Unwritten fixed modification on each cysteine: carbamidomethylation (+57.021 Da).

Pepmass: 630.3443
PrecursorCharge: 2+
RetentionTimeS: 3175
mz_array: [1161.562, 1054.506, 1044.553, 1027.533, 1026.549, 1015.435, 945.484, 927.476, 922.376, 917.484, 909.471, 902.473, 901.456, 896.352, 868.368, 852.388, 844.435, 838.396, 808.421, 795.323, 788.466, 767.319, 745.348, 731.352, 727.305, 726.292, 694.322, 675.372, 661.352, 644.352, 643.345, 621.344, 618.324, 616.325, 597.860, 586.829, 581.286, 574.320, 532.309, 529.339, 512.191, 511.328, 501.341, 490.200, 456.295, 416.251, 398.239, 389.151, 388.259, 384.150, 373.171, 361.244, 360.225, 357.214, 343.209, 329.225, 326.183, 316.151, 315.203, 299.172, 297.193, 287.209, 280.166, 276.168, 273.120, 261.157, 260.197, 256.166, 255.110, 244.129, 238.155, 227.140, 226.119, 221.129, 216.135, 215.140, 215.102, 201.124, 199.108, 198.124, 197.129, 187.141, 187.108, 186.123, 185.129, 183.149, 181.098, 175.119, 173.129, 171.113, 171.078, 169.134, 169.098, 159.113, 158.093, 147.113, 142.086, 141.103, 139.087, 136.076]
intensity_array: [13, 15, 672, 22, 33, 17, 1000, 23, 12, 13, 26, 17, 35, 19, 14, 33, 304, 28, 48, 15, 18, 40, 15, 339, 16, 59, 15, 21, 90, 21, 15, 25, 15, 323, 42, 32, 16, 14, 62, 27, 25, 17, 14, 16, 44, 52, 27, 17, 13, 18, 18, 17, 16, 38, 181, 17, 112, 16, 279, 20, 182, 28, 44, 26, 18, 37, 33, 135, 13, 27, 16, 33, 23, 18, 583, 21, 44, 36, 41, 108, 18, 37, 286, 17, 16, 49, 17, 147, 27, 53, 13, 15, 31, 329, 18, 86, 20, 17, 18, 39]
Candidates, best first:
- SKVTLDCIPAR: 0.99
Calculated mass: 1258.6704 Da | Mass error: +2.9 ppm | Explained intensity: 69% | Bonds covered: 9 of 10 | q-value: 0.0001 | Source protein: Transferrin (692564, O97158) | Position in protein: 45-55 | Species: Bombyx mori | Residues the ladder does not order: P9-A10
Explained peaks:
* 945.48 = y8+
* 1044.55 = y9+
* 216.14 = b2+
* 731.35 = y6+
* 616.33 = y5+
* 844.44 = y7+
* 315.20 = b3+
* 297.19 = b3-H2O+
* 343.21 = y3+
* 175.12 = y1+
* 256.17 = b5-H2O++
* 326.18 = y3-NH3+
* 198.12 = b2-H2O+
* 416.25 = b4+
* 456.30 = y4+
* 199.11 = b2-NH3+
* 201.12 = int VT
* 1026.55 = y9-H2O+
* 586.83 = y10++
* 169.10 = int PA
* 287.21 = a3+
* 173.13 = int VT-CO
* 529.34 = b5+
* 398.24 = b4-H2O+
* 621.34 = parent-H2O++
* 927.48 = y8-H2O+
* 1027.53 = y9-NH3+
* 215.14 = int TL
* 197.13 = int TL-H2O
* 158.09 = y1-NH3+
* 511.33 = b5-H2O+
* 389.15 = int LDC
* 141.10 = int PA-CO
* 490.20 = int TLDC
* 501.34 = a5+
* 917.48 = b8+
* 388.26 = a4+

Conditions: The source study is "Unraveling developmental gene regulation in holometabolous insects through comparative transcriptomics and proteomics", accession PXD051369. The sample is from Bombyx mori. Sample conditions: material: whole animal; time: egg, freshly laid (white); stage: egg. The digesting enzyme was trypsin. The spectra come from Orbitrap Exploris 480, and fragmentation was by HCD.